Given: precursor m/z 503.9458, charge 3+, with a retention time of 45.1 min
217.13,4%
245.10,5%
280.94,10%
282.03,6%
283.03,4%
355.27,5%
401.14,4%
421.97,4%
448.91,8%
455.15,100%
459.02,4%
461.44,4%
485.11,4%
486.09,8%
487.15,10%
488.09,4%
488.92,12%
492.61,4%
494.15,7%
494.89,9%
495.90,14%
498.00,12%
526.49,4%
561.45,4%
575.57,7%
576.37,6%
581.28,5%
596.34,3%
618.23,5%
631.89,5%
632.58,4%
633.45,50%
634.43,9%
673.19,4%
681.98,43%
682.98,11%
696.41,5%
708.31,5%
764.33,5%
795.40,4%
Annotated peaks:
526.49 y9++
633.45 y11++ +DV
681.98 y12++ +P
245.10 b2+ +FP
355.27 b6++
217.13 a2+
455.15 y4+ or y12+++
498.00 parent-H2O+++
Interpretation: FPDVIHAFKPNPK
Chance of being right: 99%
Precursor mass error: +1.0 ppm | Bonds covered: 4 of 12 | Precursor neutral mass: 1508.816 Da

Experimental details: Digest: trypsin. The spectra were recorded with CID fragmentation. Fragment m/z values are accurate only to about 0.5.